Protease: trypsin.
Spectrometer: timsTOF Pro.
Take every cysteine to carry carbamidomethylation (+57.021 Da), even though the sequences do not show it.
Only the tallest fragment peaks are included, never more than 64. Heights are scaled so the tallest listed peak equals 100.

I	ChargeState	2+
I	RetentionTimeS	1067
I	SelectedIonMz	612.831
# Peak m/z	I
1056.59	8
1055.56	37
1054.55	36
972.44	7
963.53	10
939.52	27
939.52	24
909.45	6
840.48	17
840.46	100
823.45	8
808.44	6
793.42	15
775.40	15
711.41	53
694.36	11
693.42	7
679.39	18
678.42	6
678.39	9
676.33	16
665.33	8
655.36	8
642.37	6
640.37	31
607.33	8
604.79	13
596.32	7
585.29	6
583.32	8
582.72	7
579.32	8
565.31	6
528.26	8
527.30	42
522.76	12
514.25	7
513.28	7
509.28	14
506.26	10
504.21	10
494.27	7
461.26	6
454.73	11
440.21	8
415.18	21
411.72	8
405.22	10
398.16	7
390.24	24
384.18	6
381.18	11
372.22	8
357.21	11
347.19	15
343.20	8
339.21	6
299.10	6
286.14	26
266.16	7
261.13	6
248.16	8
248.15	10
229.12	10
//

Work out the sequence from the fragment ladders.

Precursor: m/z 612.831; charge: 2+; neutral mass: 1223.647 Da.

y series from the C-terminal end, starting value H2O + H+ (19.018):
y(n) 390.24: +371.22 = a gap of unknown composition
y(n) 527.30: +137.06 = H
y(n) 640.37: +113.07 = L/I
y(n) 711.41: +71.04 = A
y(n) 840.46: +129.05 = E
y(n) 939.52: +99.06 = V
y(n) 1054.55: +115.03 = D
Delta (MH+ - last y): 170.10 = a gap consistent with A + V, or G + L/I

Stepping through the b ions from the N-terminus, beginning from a proton (1.007):
b(n) 286.14: +285.13 = a gap consistent with E + R, or V + W
b(n) 514.25: +228.11 = a gap consistent with D + L/I, or E + V, or M + P
b(n) 585.29: +71.04 = A
b(n) 963.53: +378.24 = a gap of unknown composition
End of the b ladder to MH+ - H2O: 243.11 = a gap consistent with D + K, or G + W, or R + S

Given the precursor mass, the b ion at 963.53 and the y ion at 390.24 break bonds that are 128.11 apart: K

Putting the steps together: [170.10]DVEALHK[243.11]. This is not a full sequence. Read L as L or I.

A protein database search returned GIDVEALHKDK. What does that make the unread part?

The gap of 170.10 is GI, calculated 170.106.
The gap of 243.11 is DK, calculated 243.122.
Total: 1223.651 Da calculated, 1223.647 Da from the precursor.

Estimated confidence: 99%
Peak annotations:
  266.16 internal HK
  286.14 b3
  372.22 y3-18
  390.24 y3
  411.72 y7-18(2+)
  415.18 internal DVEA
  461.26 y8-18(2+)
  494.27 internal LHKD
  509.28 y4-18
  514.25 b5
  527.30 y4
  585.29 b6
  640.37 y5
  711.41 y6
  840.46 y7
  939.52 y8
  963.53 b9
  1054.55 y9
  1055.56 y9+i